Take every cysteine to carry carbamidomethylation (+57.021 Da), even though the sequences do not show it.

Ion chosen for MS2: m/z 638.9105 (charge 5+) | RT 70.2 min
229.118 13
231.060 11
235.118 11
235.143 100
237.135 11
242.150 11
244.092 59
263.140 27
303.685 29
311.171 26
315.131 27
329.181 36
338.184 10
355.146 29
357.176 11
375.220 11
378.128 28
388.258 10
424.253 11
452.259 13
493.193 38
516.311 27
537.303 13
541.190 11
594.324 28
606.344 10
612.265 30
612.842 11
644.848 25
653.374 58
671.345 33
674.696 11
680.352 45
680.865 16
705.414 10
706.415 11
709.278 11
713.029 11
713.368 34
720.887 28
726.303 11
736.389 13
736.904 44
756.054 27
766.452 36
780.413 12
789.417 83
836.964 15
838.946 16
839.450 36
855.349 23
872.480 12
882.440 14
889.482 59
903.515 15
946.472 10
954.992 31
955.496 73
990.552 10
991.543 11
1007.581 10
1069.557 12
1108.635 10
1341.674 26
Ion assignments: 388.258 y3 +LQK, 516.311 y5 +GA, 653.374 y6 +H, 766.452 y7 +I, 903.515 y8 +H, 452.259 y8(2+), 671.345 y12(2+), 720.887 y13(2+) +V, 789.417 y14(2+) +H, 838.946 y15(2+) +V, 889.482 y16(2+) +T, 954.992 y17(2+) +M, 674.696 y18(3+) +I, 713.029 y19(3+) +D, 263.140 b2 +YV, 493.193 b4 +DD, 855.349 b7 +FSQ, 375.220 y7-NH3(2+), 780.413 y14-H2O(2+), 946.472 y17-NH3(2+), 709.278 b6-H2O, 235.143 a2, 229.118 int(DI), 231.060 int(DD), 237.135 int(VH), 242.150 int(LQ), 244.092 int(GAD), 315.131 int(AGAD), 338.184 int(TVH), 357.176 int(GADI), 378.128 int(DDF)
Matches: {"YVDDFSQAGADIMTVHVEATHHIHGALQK": "99%"}
Modifications: none
Precursor error: -4.4 ppm
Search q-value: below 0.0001
Protein: Ribulose-phosphate 3-epimerase (rpe, A0AAX1K1K1)
Location: 76-104
Protein's organism: Streptococcus mutans
Order not shown by the fragments: Y1-V2, F5-Q7, A8-A10, E18-H21, G25-A26, L27-K29

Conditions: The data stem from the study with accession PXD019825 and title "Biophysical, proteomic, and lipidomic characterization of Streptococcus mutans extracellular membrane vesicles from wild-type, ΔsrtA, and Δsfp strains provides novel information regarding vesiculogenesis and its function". Organism(s): Streptococcus mutans serotype C. Sample details: material: cytoplasmic membrane; medium: Terleckyj defined medium; genotype: wild type. The proteins underwent trypsin digestion. Spectrometer: Q Exactive HF.